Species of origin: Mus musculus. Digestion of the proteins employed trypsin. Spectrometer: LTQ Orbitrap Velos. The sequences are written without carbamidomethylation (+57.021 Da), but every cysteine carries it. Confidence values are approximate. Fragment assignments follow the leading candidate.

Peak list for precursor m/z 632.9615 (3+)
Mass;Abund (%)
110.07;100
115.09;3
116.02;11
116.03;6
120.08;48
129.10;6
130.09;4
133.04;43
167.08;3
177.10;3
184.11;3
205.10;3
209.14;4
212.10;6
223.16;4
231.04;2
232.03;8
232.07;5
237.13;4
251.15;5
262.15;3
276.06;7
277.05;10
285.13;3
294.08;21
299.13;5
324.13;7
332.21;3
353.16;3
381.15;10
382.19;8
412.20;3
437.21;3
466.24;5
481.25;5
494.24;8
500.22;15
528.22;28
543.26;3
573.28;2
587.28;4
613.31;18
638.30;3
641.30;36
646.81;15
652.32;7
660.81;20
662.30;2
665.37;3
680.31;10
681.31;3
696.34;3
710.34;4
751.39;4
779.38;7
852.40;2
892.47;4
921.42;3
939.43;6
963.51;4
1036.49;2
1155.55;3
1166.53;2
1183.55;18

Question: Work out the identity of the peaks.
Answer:
* 294.08 = y2
* 205.10 = b2
* 528.22 = b5
* 641.30 = b6
* 852.40 = b8
* 939.43 = b9
* 1036.49 = b10
* 1183.55 = b11
* 660.81 = b12++
* 710.34 = b13++
* 116.03 = y1-H2O
* 276.06 = y2-H2O
* 921.42 = b9-H2O
* 1166.53 = b11-NH3
* 177.10 = a2
* 500.22 = a5
* 613.31 = a6
* 1155.55 = a11
* 184.11 = int PN-CO
* 209.14 = int HV-CO
* 212.10 = int PN
* 223.16 = int HI-CO
* 232.07 = int AC
* 237.13 = int HV
* 251.15 = int HI
* 285.13 = int FH
* 299.13 = int PNS
* 324.13 = int GEH
* 381.15 = int GGEH
* 382.19 = int PFH
* 437.21 = int GEHI
* 481.25 = int PFHV
* 543.26 = int PNSPF
* 665.37 = int PFHVLA
* 680.31 = int PNSPFH
* 110.07 = Imm-H
* 120.08 = Imm-F
* 133.04 = Imm-C(cam)

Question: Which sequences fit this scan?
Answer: FGGEHIPNSPFHVLACD 0.99

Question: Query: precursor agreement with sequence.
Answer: Calculation gives m/z 632.9614, hence an error of +0.1 ppm.

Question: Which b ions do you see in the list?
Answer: b2, b5, b6, b8, b9, b10, b11, b12 and b13.